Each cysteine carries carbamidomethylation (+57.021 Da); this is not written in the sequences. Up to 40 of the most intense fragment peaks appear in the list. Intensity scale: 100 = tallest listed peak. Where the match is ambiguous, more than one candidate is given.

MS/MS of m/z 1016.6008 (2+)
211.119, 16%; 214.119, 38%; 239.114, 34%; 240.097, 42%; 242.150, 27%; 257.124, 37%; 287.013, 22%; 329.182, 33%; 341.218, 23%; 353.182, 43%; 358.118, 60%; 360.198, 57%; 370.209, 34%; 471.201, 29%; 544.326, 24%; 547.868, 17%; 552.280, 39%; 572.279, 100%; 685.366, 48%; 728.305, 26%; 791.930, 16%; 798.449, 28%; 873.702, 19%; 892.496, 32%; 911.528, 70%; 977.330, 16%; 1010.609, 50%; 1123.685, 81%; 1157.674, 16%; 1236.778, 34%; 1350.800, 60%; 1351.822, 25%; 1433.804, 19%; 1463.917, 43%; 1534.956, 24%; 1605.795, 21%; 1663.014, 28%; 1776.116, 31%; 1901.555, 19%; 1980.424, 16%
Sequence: QQLQALNLLVILLPDANR
Reliability: very strong, 99%
Monoisotopic mass: 2031.1841 Da
Mass error: +1.5 ppm
Matched intensity: 67%
Source protein: Rho GTPase-activating protein 18 (ARHGAP18, Q8N392)
Protein positions: 434-451
Neutral mass: 2031.187 Da
Stretches of unproven order: P14-D15, A16-R18
Marked peaks:
239.114 → b2-H2O
240.097 → b2-NH3
242.150 → int. QL
257.124 → b2
341.218 → int. LNL
353.182 → b3-NH3
360.198 → y3
370.209 → b3
552.280 → b5-NH3
572.279 → y5
685.366 → y6
798.449 → y7
892.496 → b8-NH3
911.528 → y8
1010.609 → y9
1123.685 → y10
1236.778 → y11
1350.800 → y12
1463.917 → y13
1534.956 → y14
1663.014 → y15

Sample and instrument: Source species: Homo sapiens. Experimental condition: clinical group: histologically normal; time: adult; material: platelets; extract: SDS-PAGE gel protein fractionation; method: gel fractionation, LTQ Orbitrap Elite; fraction: 07. The digest was prepared with trypsin. How were the ions fragmented? By HCD.